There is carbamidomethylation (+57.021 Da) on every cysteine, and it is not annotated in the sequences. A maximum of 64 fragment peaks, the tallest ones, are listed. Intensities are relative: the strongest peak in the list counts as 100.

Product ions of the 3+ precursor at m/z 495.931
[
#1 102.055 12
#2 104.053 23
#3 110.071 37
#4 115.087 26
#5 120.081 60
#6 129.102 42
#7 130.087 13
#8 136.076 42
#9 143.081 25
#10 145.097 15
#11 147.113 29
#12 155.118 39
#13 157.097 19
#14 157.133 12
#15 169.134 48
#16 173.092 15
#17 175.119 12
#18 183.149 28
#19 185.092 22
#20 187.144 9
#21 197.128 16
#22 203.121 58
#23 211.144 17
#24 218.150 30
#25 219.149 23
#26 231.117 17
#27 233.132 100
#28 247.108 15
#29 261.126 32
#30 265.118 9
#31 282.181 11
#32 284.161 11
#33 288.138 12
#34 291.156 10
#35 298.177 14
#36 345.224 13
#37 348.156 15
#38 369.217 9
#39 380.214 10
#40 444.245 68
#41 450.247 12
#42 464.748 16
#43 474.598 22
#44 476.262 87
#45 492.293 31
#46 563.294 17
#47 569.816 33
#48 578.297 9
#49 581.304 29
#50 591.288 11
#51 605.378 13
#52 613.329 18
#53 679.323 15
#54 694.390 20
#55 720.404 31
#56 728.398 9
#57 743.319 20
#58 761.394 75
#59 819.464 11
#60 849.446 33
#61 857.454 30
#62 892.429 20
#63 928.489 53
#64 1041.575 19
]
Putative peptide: M(+15.99)ISPLAYIHPEAK (confidence 0.99)
Molecular formula: C68H108N16O19S
Theoretical neutral mass: 1484.7697 Da
Intensity explained: 47%
Cleavages seen: 10 of 12
Order not fixed by the main ion series: M1-I2, P10-E11
Ion assignments: {"102.06": "Imm-E", "104.05": "Imm-M", "110.07": "Imm-H", "129.10": "y(1)-H2O", "130.09": "y(1)-NH3", "136.08": "Imm-Y", "147.11": "y(1)", "197.13": "b(2)-CH4SO", "218.15": "y(2)", "233.13": "a(2)", "261.13": "b(2)", "282.18": "internal PLA", "284.16": "b(3)-CH4SO", "291.16": "y(5)^2", "298.18": "internal ISP", "348.16": "b(3)", "380.21": "y(10)^3", "444.25": "y(4)", "464.75": "y(8)^2", "474.60": "p-CH4SO^3", "563.29": "y(5)-H2O", "569.82": "y(10)^2", "581.30": "y(5)", "613.33": "y(11)^2", "694.39": "y(6)", "728.40": "b(7)-CH4SO", "857.45": "y(7)", "928.49": "y(8)", "1041.58": "y(9)"}
Another precursor seems to contribute: AAEDLFIGR [z=2] - b(2) 143.08, y(1) 175.12, y(3) 345.22, y(4) 492.29, y(5) 605.38, y(6) 720.40, y(7) 849.45

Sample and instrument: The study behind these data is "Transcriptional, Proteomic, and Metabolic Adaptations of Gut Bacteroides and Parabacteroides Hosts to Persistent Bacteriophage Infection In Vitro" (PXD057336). Protease for the digest: trypsin. Fragmentation: HCD; instrument: Orbitrap Exploris 480.